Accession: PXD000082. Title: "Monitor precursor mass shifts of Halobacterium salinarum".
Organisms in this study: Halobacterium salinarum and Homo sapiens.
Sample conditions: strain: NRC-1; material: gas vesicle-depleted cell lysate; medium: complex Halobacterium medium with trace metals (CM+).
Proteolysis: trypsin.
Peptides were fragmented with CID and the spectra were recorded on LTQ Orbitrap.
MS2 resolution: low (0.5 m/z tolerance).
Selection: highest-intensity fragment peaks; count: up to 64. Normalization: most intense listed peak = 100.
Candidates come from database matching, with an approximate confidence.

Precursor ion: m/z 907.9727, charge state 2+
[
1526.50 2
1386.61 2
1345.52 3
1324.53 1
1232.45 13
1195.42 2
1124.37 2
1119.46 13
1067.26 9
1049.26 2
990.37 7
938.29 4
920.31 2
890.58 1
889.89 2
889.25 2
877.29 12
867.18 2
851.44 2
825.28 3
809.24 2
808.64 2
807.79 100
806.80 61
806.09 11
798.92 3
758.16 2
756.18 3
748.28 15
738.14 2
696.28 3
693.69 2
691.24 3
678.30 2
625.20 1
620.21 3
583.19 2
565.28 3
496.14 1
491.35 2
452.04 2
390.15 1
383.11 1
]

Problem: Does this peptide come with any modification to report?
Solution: Nope.

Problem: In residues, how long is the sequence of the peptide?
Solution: It contains 18 residues.

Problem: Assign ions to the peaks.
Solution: {"390.15": "y4", "452.04": "b5-H2O", "491.35": "y5", "565.28": "b6-H2O", "583.19": "b6", "620.21": "y6", "678.30": "b7-H2O", "691.24": "y7", "696.28": "b7", "748.28": "y8", "798.92": "y16-H2O(2+)", "807.79": "y16(2+)", "825.28": "b8", "851.44": "y17(2+)", "877.29": "y9", "920.31": "b9-H2O", "938.29": "b9", "990.37": "y10", "1067.26": "b10", "1119.46": "y11", "1124.37": "b11", "1232.45": "y12", "1324.53": "b13", "1345.52": "y13"}

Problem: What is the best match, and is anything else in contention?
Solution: LSPGDIIEIEGAETTAAK
ID confidence: very strong